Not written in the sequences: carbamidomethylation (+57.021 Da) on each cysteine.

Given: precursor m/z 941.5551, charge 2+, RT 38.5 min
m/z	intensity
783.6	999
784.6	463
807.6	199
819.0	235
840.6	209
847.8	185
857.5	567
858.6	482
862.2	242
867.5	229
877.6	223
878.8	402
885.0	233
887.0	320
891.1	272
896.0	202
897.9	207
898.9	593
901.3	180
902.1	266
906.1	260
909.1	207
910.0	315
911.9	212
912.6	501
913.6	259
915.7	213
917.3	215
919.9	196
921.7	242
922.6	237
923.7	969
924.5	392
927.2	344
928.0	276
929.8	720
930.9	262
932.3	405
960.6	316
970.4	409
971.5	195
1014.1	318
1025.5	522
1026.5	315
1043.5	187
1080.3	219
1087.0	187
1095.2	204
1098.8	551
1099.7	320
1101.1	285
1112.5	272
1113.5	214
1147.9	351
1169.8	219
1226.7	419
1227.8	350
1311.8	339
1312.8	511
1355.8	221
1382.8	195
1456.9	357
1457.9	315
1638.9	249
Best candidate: AKIITEGAGALPTAAILSGK
Confidence in the match: probable
Molecular formula: C84H148N22O26
Calculated mass: 1881.0935 Da
Explained intensity: 29%
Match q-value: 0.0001
Protein: L-threonine dehydratase catabolic TdcB (tdcB, Q99U50)
Position in protein: 283-302
Order not fixed by the main ion series: K2-I4, G9-A10, P12-K20
Fragment ions:
m/z 857.5: y9
m/z 970.4: y10 +L
m/z 1098.8: y12 +GA
m/z 1169.8: y13 +A
m/z 1226.7: y14 +G
m/z 1355.8: y15 +E
m/z 1456.9: y16 +T
m/z 906.1: y19^2+ +KII
m/z 912.6: b10
m/z 1025.5: b11 +L
m/z 932.3: precursor-H2O^2+
m/z 913.6: b10 iso1
m/z 971.5: y10 iso1
m/z 1026.5: b11 iso1
m/z 1099.7: y12 iso1
m/z 1227.8: y14 iso1
m/z 1457.9: y16 iso1

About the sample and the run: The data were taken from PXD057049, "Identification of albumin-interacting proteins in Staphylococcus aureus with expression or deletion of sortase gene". In terms of species, the sample is from Staphylococcus aureus. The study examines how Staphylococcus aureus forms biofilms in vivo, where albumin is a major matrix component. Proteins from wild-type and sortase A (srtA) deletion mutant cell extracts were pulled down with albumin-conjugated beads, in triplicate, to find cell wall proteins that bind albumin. Sample details: genotype: wild type; treatment: albumin bait; extract: albumin pull-down. Proteins were proteolysed with trypsin. Acquisition: CID on LTQ Orbitrap Elite. MS2 resolution: low (0.5 m/z tolerance).